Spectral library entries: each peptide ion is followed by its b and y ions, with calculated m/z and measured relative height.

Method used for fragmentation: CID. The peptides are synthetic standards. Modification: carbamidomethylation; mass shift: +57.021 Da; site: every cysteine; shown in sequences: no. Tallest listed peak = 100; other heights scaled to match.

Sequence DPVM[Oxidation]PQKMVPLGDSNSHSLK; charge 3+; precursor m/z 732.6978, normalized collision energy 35
213.087 = 1 b2 | 260.197 = 2 y2
286.164 = 1 y5++ | 312.155 = 8 b3
343.185 = 1 y6++ | 347.229 = 3 y3
386.701 = 3 y7++ | 406.702 = 2 b7++
444.215 = 3 y8++ | 459.191 = 15 b4
472.222 = 17 b8++ | 472.725 = 17 y9++
484.288 = 8 y4 | 521.757 = 21 b9++
529.267 = 7 y10++ | 556.244 = 5 b5
570.283 = 21 b10++ | 571.320 = 7 y5
577.794 = 100 y11++ | 626.825 = 13 b11++
627.328 = 15 y12++ | 655.336 = 9 b12++
684.302 = 13 b6 | 685.363 = 7 y6
712.849 = 19 b13++ | 756.365 = 4 b14++
756.896 = 4 y14++ | 772.395 = 9 y7
812.397 = 6 b7 | 813.387 = 7 b15++
820.925 = 6 y15++ | 869.451 = 74 y16++
887.422 = 9 y8 | 925.432 = 12 b17++
943.438 = 51 b8 | 944.443 = 49 y9
968.948 = 7 b18++ | 992.503 = 11 y18++
1025.490 = 11 b19++ | 1042.506 = 39 b9
1057.527 = 10 y10 | 1139.559 = 12 b10
1154.580 = 63 y11 | 1252.643 = 2 b11
1253.648 = 3 y12 | 1309.664 = 1 b12
1384.689 = 1 y13 | 1424.691 = 1 b13
1512.784 = 1 y14

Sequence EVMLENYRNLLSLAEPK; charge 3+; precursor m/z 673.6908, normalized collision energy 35
229.118 = 3 b2 | 244.166 = 10 y2
279.168 = 1 y5++ | 322.684 = 2 y6++
360.159 = 5 b3 | 373.208 = 12 y3
379.226 = 4 y7++ | 435.768 = 2 y8++
444.245 = 25 y4 | 473.243 = 4 b4
518.250 = 27 b8++ | 557.329 = 25 y5
570.840 = 10 y10++ | 575.271 = 6 b9++
602.285 = 7 b5 | 631.814 = 33 b10++
644.361 = 100 y6 | 652.372 = 39 y11++
688.356 = 17 b11++ | 709.394 = 35 y12++
716.328 = 3 b6 | 731.872 = 7 b12++
757.445 = 54 y7 | 773.915 = 74 y13++
788.414 = 2 b13++ | 823.932 = 19 b14++
830.457 = 35 y14++ | 870.529 = 5 y8
879.392 = 14 b7 | 888.453 = 7 b15++
895.977 = 71 y15++ | 936.980 = 4 b16++
945.511 = 5 y16++ | 984.572 = 5 y9
1035.493 = 1 b8 | 1149.536 = 1 b9
1262.620 = 1 b10 | 1303.737 = 1 y11
1375.704 = 1 b11 | 1417.780 = 1 y12
1462.736 = 1 b12

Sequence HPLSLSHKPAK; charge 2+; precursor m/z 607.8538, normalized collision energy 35
218.150 = 1 y2 | 235.119 = 30 b2
315.203 = 23 y3 | 318.179 = 1 b6++
334.198 = 1 y6++ | 348.203 = 2 b3
390.740 = 1 y7++ | 434.256 = 2 y8++
435.235 = 1 b4 | 443.298 = 6 y4
450.756 = 3 b8++ | 490.798 = 7 y9++
499.283 = 2 b9++ | 534.801 = 38 b10++
539.324 = 100 y10++ | 548.319 = 2 b5
580.357 = 10 y5 | 635.351 = 2 b6
667.389 = 6 y6 | 772.410 = 4 b7
780.473 = 4 y7 | 867.505 = 19 y8
900.505 = 24 b8 | 980.589 = 56 y9
997.558 = 1 b9 | 1068.595 = 1 b10
1077.641 = 10 y10

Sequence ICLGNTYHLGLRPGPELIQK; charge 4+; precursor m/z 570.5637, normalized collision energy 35
251.173 = 1 y4++ | 274.122 = 56 b2
275.171 = 9 y2 | 346.542 = 1 y9+++
364.221 = 1 y6++ | 384.236 = 1 y10+++
387.206 = 11 b3 | 388.255 = 6 y3
403.243 = 1 y11+++ | 441.258 = 5 y8++
444.228 = 2 b4 | 480.224 = 7 b8++
486.624 = 28 y13+++ | 499.266 = 4 b13+++
501.340 = 6 y4 | 518.273 = 4 b14+++
519.309 = 3 y9++ | 536.766 = 11 b9++
540.979 = 7 y14+++ | 550.624 = 12 b15+++
565.277 = 1 b10++ | 574.661 = 3 y15+++
575.851 = 1 y10++ | 593.638 = 2 b16+++
604.362 = 37 y11++ | 612.676 = 21 y16+++
621.819 = 2 b11++ | 630.382 = 2 y5
659.318 = 5 b6 | 660.904 = 21 y12++
669.028 = 14 b18+++ | 669.378 = 14 y18+++
699.869 = 1 b12++ | 711.714 = 8 b19+++
722.721 = 100 y19+++ | 729.433 = 44 y13++
748.396 = 4 b13++ | 784.456 = 10 y7
810.965 = 21 y14++ | 822.381 = 1 b7
825.433 = 1 b15++ | 861.489 = 8 y15++
881.509 = 9 y8 | 918.510 = 5 y16++
947.021 = 21 y17++ | 959.440 = 2 b8
1003.038 = 5 b18++ | 1003.563 = 5 y18++
1037.610 = 1 y9 | 1083.578 = 1 y19++
1129.546 = 1 b10 | 1150.694 = 1 y10
1207.716 = 1 y11 | 1242.630 = 1 b11
1398.731 = 1 b12 | 1457.859 = 1 y13

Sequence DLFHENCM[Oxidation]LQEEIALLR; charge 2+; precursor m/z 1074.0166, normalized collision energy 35
376.187 = 16 b3 | 401.287 = 14 y3
472.324 = 25 y4 | 486.280 = 11 y8++
513.246 = 23 b4 | 585.408 = 34 y5
588.744 = 17 b9++ | 616.339 = 6 y10++
642.288 = 34 b5 | 714.451 = 30 y6
753.376 = 21 y12++ | 756.331 = 21 b6
817.897 = 24 y13++ | 843.493 = 52 y7
873.877 = 24 b14++ | 886.427 = 93 y14++
916.362 = 57 b7 | 930.419 = 100 b15++
959.961 = 38 y15++ | 971.552 = 18 y8
1016.503 = 70 y16++ | 1084.636 = 8 y9
1176.481 = 30 b9 | 1231.672 = 12 y10
1304.540 = 11 b10 | 1391.702 = 22 y11
1433.582 = 10 b11 | 1505.745 = 32 y12
1562.625 = 18 b12 | 1634.788 = 28 y13
1675.709 = 15 b13 | 1746.746 = 15 b14
1771.847 = 1 y14 | 1859.830 = 9 b15
1972.914 = 13 b16

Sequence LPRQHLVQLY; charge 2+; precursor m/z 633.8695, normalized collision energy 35
182.081 = 3 y1 | 211.144 = 1 b2
295.165 = 2 y2 | 316.685 = 2 b5++
367.245 = 5 b3 | 373.227 = 2 b6++
422.761 = 8 b7++ | 423.224 = 8 y3
486.791 = 49 b8++ | 495.304 = 2 b4
522.292 = 4 y4 | 543.333 = 100 b9++
577.327 = 6 y9++ | 745.447 = 6 b6
772.435 = 1 y6 | 844.515 = 20 b7
900.494 = 1 y7 | 972.574 = 3 b8
1056.595 = 1 y8 | 1085.658 = 2 b9
1153.648 = 1 y9

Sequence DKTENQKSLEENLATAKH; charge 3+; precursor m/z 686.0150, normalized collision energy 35
244.129 = 7 b2 | 264.150 = 1 y5++
284.172 = 3 y2 | 345.177 = 4 b3
355.209 = 9 y3 | 377.714 = 2 y7++
442.235 = 7 y8++ | 456.257 = 13 y4
466.228 = 4 b8++ | 474.219 = 7 b4
527.294 = 25 y5 | 563.299 = 27 y10++
587.291 = 14 b10++ | 588.262 = 14 b5
640.378 = 40 y6 | 651.812 = 19 b11++
670.862 = 42 y12++ | 708.834 = 12 b12++
716.321 = 10 b6 | 754.421 = 11 y7
765.376 = 16 b13++ | 791.913 = 21 y14++
800.894 = 7 b14++ | 844.416 = 10 b7
851.418 = 11 b15++ | 856.434 = 18 y15++
883.463 = 15 y8 | 886.937 = 16 b16++
906.958 = 49 y16++ | 931.448 = 8 b8
950.984 = 100 b17++ | 1012.506 = 4 y9
1044.532 = 4 b9 | 1125.590 = 4 y10
1173.575 = 4 b10 | 1212.622 = 1 y11
1302.617 = 1 b11 | 1416.660 = 1 b12
1529.744 = 2 b13 | 1582.818 = 1 y14
1600.781 = 2 b14

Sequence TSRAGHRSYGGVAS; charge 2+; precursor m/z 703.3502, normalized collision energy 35
333.177 = 1 y4 | 345.188 = 9 b3
383.707 = 2 b7++ | 390.198 = 2 y5
416.225 = 2 b4 | 427.223 = 3 b8++
473.247 = 6 b5 | 495.741 = 1 y10++
508.755 = 3 b9++ | 531.260 = 1 y11++
537.265 = 5 b10++ | 553.262 = 3 y6
565.776 = 20 b11++ | 609.310 = 22 y12++
610.306 = 9 b6 | 615.310 = 34 b12++
640.294 = 4 y7 | 650.829 = 100 b13++
652.826 = 13 y13++ | 766.407 = 9 b7
796.395 = 7 y8 | 933.454 = 12 y9
990.475 = 14 y10 | 1061.512 = 28 y11
1073.524 = 1 b10

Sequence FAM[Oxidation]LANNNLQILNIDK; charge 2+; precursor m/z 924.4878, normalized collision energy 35
262.140 = 4 y2 | 366.148 = 13 b3
375.224 = 12 y3 | 479.232 = 11 b4
489.267 = 67 y4 | 550.269 = 25 b5
602.351 = 73 y5 | 649.857 = 1 y11++
664.312 = 14 b6 | 685.375 = 3 y12++
715.435 = 54 y6 | 741.917 = 3 y13++
778.355 = 14 b7 | 815.435 = 37 y14++
843.493 = 48 y7 | 850.954 = 7 y15++
892.398 = 100 b8 | 956.578 = 25 y8
1005.482 = 17 b9 | 1070.620 = 25 y9
1133.541 = 25 b10 | 1184.663 = 39 y10
1246.625 = 38 b11 | 1298.706 = 95 y11
1359.709 = 32 b12 | 1369.743 = 43 y12
1473.752 = 10 b13 | 1482.828 = 20 y13
1586.836 = 22 b14 | 1629.863 = 1 y14
1700.900 = 3 y15 | 1701.863 = 7 b15

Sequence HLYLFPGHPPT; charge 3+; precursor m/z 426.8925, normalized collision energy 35
120.066 = 2 y1 | 217.118 = 1 y2
251.150 = 1 b2 | 254.629 = 1 y5++
264.152 = 1 b4++ | 303.156 = 97 y6++
314.171 = 4 y3 | 337.687 = 47 b5++
376.690 = 4 y7++ | 386.213 = 2 b6++
414.214 = 1 b3 | 433.232 = 1 y8++
451.230 = 1 y4 | 483.253 = 1 b8++
508.251 = 4 y5 | 527.298 = 84 b4
531.780 = 1 b9++ | 605.304 = 100 y6
674.366 = 41 b5 | 752.373 = 1 y7

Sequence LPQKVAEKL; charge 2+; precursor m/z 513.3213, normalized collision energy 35
211.144 = 3 b2 | 234.152 = 1 b4++
260.197 = 5 y2 | 280.176 = 1 y5++
319.205 = 1 b6++ | 339.203 = 1 b3
344.224 = 1 y6++ | 389.239 = 2 y3
408.253 = 3 y7++ | 447.774 = 43 b8++
456.779 = 100 y8++ | 460.277 = 5 y4
467.298 = 3 b4 | 559.345 = 6 y5
566.366 = 3 b5 | 637.403 = 4 b6
687.440 = 7 y6 | 766.446 = 12 b7
815.499 = 7 y7 | 894.541 = 1 b8
912.551 = 3 y8

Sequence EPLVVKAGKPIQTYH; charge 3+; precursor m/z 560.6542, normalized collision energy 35
156.077 = 1 y1 | 160.074 = 1 y2++
210.598 = 1 y3++ | 227.103 = 1 b2
274.627 = 1 y4++ | 319.140 = 3 y2
331.169 = 1 y5++ | 340.187 = 1 b3
369.231 = 1 b7++ | 379.695 = 100 y6++
397.742 = 1 b8++ | 420.188 = 6 y3
439.255 = 1 b4 | 443.743 = 3 y7++
461.790 = 1 b9++ | 472.253 = 8 y8++
507.772 = 12 y9++ | 510.316 = 1 b10++
538.324 = 2 b5 | 548.246 = 20 y4
566.858 = 1 b11++ | 571.819 = 25 y10++
621.354 = 43 y11++ | 630.887 = 1 b12++
661.330 = 9 y5 | 666.419 = 1 b6
670.888 = 14 y12++ | 681.411 = 1 b13++
727.430 = 17 y13++ | 737.456 = 1 b7
758.383 = 60 y6 | 762.943 = 13 b14++
794.477 = 1 b8 | 886.478 = 1 y7
922.572 = 1 b9 | 943.500 = 2 y8
1014.537 = 2 y9 | 1019.625 = 1 b10
1132.709 = 1 b11 | 1142.632 = 1 y10
1241.700 = 1 y11 | 1361.815 = 1 b13

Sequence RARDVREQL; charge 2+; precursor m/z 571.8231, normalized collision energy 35
228.146 = 4 b2 | 250.140 = 3 b4++
260.160 = 1 y2 | 273.156 = 1 y4++
299.675 = 1 b5++ | 377.725 = 47 b6++
380.203 = 1 y6++ | 384.247 = 20 b3
389.203 = 2 y3 | 442.246 = 18 b7++
493.773 = 14 y8++ | 499.274 = 30 b4
506.276 = 61 b8++ | 545.304 = 16 y4
598.342 = 1 b5 | 644.373 = 100 y5
754.443 = 2 b6 | 759.400 = 34 y6
915.501 = 2 y7 | 986.538 = 7 y8

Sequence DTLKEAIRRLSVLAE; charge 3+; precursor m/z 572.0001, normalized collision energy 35
217.082 = 3 b2 | 219.098 = 6 y2
294.155 = 1 b5++ | 330.166 = 1 b3
332.182 = 1 y3 | 386.216 = 1 b7++
394.237 = 1 y7++ | 431.250 = 1 y4
458.261 = 1 b4 | 464.267 = 1 b8++
472.288 = 1 y8++ | 528.830 = 7 y9++
542.317 = 2 b9++ | 564.348 = 9 y10++
587.304 = 2 b5 | 598.859 = 1 b10++
628.870 = 35 y11++ | 631.366 = 1 y6
642.375 = 2 b11++ | 658.341 = 1 b6
691.909 = 14 b12++ | 692.917 = 42 y12++
748.451 = 63 b13++ | 749.459 = 81 y13++
783.970 = 100 b14++ | 787.467 = 1 y7
799.983 = 1 y14++ | 927.526 = 1 b8
943.568 = 1 y8 | 1127.690 = 1 y10